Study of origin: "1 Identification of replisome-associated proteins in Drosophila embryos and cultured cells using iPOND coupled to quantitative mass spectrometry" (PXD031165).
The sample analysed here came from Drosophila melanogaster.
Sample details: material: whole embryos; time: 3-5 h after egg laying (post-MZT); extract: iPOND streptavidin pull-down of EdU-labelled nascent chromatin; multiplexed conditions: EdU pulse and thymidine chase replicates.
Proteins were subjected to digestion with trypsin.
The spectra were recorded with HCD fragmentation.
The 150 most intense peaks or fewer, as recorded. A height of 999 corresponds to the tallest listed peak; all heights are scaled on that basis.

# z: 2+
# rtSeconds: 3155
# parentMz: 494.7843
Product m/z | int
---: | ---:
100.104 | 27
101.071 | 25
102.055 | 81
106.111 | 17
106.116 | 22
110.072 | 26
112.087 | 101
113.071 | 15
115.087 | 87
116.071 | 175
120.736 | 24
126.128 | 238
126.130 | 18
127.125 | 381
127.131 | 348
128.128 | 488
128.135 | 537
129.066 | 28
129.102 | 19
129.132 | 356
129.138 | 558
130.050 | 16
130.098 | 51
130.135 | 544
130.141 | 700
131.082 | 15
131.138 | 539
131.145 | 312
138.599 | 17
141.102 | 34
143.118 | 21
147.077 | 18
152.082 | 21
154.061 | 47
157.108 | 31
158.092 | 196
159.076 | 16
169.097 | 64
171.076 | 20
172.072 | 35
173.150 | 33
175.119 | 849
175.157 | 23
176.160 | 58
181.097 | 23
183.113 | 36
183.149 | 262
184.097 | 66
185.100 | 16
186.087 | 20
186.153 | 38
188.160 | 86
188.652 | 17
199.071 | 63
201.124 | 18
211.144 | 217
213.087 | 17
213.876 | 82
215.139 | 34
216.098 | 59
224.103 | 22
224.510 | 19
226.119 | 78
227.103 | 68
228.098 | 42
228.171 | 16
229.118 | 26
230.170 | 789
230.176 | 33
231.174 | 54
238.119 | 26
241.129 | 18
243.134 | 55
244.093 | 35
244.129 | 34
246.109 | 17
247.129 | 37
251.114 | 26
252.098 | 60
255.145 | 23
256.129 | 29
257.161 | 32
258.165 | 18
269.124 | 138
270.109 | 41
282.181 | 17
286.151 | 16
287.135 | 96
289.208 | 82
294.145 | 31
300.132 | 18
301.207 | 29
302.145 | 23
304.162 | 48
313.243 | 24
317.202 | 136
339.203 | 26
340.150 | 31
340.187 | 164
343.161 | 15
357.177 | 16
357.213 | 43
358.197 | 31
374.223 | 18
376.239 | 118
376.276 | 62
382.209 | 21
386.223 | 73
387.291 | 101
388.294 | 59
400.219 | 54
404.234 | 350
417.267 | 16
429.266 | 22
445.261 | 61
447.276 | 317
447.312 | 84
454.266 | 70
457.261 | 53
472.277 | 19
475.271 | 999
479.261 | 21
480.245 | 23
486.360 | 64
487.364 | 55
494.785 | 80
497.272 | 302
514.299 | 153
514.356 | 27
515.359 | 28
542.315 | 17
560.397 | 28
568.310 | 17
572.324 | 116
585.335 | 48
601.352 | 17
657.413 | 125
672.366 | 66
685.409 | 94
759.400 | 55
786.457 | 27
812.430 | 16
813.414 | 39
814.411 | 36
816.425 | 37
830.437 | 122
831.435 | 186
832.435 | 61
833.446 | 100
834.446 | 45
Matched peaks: y(1) +R 175.119; y(2) +E 304.162; y(4) +PL 514.299; y(5) +A 585.335; y(6) +S 672.366; b(1) +[TMT6plex]-S 317.202; b(2) +S 404.234; b(3) +A 475.271; b(4) +P 572.324; b(5) +L 685.409; y(1)-18 157.108; y(1)-17 158.092; y(2)-18 286.151; y(2)-17 287.135; y(3)-17 400.219; y(4)-17 497.272; y(5)-17 568.310; b(2)-18 386.223; b(3)-18 457.261; a(1) 289.208; a(2) 376.239; a(3) 447.276; a(5) 657.413; parent(2+) 494.785; internal-SA-28 131.082; internal-AP-28 141.102; internal-SA 159.076; internal-AP 169.097; internal-PL-28 183.149; internal-PL 211.144; internal-LE-28 215.139; internal-SAP-18 238.119; internal-LE 243.134; internal-SAP 256.129; internal-APL 282.181; internal-PLE 340.187; immonium E 102.055; immonium R-17 112.087; tag ion 230.170; tag reporter 126.128; tag reporter 126.130; tag reporter 127.125; tag reporter 127.131; tag reporter 128.128; tag reporter 128.135; tag reporter 129.132; tag reporter 129.138; tag reporter 130.135; tag reporter 130.141; tag reporter 131.138; tag reporter 131.145; tag ion iso1 231.174
Match: [TMT6plex]-SSAPLER, probability 99%
Formula: C39[13C]4H74N11[15N]O14 | Intensity explained: 74% | Bond coverage: 6 of 6 | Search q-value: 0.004 | Order taken from the database: none